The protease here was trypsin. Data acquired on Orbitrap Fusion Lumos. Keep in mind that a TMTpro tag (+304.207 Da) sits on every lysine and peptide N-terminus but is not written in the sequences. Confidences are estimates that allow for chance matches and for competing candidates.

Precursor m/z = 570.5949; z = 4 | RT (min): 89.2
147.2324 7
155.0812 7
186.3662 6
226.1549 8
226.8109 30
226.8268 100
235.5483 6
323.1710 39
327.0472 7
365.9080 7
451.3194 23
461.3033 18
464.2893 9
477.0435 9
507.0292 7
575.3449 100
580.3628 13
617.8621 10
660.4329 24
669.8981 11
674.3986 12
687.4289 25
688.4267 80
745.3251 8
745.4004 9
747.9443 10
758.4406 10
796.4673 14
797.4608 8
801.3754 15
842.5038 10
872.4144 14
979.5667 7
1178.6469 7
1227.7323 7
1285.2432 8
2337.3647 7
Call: GVNLPGVSIALPALAEK plus a sodium ion in place of a proton (+21.982 Da), site not determined
Est. probability: 40%
Other possibilities: something else 60%
Precursor neutral mass: 2278.350 Da
Peak assignments: {"y1": 451.32, "y10^2+": 669.90, "y12^2+": 747.94, "y13^2+": 796.47, "b2": 461.30, "b3": 575.34, "b4": 688.43, "b6": 842.50, "a4": 660.43}